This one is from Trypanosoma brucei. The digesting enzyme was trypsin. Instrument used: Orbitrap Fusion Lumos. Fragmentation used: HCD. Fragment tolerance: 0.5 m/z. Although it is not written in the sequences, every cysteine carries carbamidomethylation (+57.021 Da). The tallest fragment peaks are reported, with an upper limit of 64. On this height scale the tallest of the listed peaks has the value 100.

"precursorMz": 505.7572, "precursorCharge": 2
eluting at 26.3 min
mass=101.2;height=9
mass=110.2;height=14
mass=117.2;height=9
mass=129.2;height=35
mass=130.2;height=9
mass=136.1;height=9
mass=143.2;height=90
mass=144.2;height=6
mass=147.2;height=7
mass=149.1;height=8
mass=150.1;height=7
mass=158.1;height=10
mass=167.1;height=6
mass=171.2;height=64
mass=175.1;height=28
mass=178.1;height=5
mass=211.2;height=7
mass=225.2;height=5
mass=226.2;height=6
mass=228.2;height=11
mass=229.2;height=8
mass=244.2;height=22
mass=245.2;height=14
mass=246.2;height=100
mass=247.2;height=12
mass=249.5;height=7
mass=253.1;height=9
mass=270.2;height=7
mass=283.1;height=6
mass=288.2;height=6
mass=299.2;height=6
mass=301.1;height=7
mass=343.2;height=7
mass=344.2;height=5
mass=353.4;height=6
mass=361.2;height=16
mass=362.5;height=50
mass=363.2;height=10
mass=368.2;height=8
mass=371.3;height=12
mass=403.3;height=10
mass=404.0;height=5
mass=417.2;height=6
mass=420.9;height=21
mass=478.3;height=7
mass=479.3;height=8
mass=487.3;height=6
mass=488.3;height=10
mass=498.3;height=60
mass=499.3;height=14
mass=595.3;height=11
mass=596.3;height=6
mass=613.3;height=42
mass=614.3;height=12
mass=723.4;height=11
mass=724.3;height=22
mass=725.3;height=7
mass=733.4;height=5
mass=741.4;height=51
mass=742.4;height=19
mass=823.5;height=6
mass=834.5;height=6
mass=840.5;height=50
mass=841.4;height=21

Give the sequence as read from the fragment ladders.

The precursor ion (m/z 505.7572, charge 2+) has a neutral mass of 1009.500 Da.

y-ion ladder, read starting at the C-terminus, from H2O plus a proton (19.018):
y1 175.1: +156.1 = R
y2 246.2: +71.1 = A
y3 361.2: +115.0 = D
y4 498.3: +137.1 = H
y5 613.3: +115.0 = D
y6 741.4: +128.1 = K/Q
y7 840.5: +99.1 = V
Final y -> MH+: 170.0 = tentatively A + V, or G + L/I, order unknown

From a start of one proton (1.007), the b ions read from the N-terminal end:
b2 171.2: +170.2 = tentatively A + V, or G + L/I, order unknown
b3 270.2: +99.0 = V

Sequence with mass gaps: <gap 170.2>V(K/Q)DHDAR.

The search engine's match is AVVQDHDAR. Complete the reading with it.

AV accounts for the 170.2 gap (calc. 170.106).
The whole peptide comes to 1009.494 Da, against 1009.500 measured.

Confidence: very high
Assignments: 175.1 = y1+, 246.2 = y2+, 361.2 = y3+, 498.3 = y4+, 613.3 = y5+, 741.4 = y6+, 371.3 = y6++, 840.5 = y7+, 420.9 = y7++, 171.2 = b2+, 270.2 = b3+, 158.1 = y1-NH3+, 228.2 = y2-H2O+, 343.2 = y3-H2O+, 595.3 = y5-H2O+, 723.4 = y6-H2O+, 724.3 = y6-NH3+, 823.5 = y7-NH3+, 143.2 = a2+, 110.2 = imm. H, 499.3 = y4+ isotope, 614.3 = y5+ isotope, 725.3 = y6-NH3+ isotope, 742.4 = y6+ isotope, 841.4 = y7+ isotope